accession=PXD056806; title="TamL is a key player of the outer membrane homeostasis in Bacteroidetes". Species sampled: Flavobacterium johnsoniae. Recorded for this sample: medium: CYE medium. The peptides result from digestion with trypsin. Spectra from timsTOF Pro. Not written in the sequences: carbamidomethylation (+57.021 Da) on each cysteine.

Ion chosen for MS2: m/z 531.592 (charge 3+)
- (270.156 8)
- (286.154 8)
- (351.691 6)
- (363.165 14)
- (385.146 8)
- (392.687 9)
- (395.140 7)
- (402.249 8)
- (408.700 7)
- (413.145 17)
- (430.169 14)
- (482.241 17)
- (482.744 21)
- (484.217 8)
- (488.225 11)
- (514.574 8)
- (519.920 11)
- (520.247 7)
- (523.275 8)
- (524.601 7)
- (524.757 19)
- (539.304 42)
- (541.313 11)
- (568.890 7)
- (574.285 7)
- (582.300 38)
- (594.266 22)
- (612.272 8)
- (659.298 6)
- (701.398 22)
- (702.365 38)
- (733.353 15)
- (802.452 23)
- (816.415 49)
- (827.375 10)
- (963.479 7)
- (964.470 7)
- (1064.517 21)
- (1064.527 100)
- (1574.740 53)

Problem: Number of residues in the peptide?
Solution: 12 residues long.

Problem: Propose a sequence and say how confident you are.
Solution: QDWVTFNYHNLR
Confidence in the match: high

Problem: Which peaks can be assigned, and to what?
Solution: {"270.156": "y4(2+)", "286.154": "internal WV", "351.691": "y5(2+)", "363.165": "internal TFN", "402.249": "y3", "413.145": "b3-NH3", "430.169": "b3", "482.241": "y7(2+)", "539.304": "y4", "582.300": "y9(2+)", "612.272": "b5-H2O", "702.365": "y5", "816.415": "y6", "963.479": "y7", "1064.527": "y8"}

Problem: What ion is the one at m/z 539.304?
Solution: Peak m/z 539.304 -> y4: the last 4 residues (HNLR), charge 1+.

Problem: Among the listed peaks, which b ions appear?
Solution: b3.

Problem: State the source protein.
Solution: WGR domain protein (Fjoh_4733, A5FAP3), residues 219 to 230.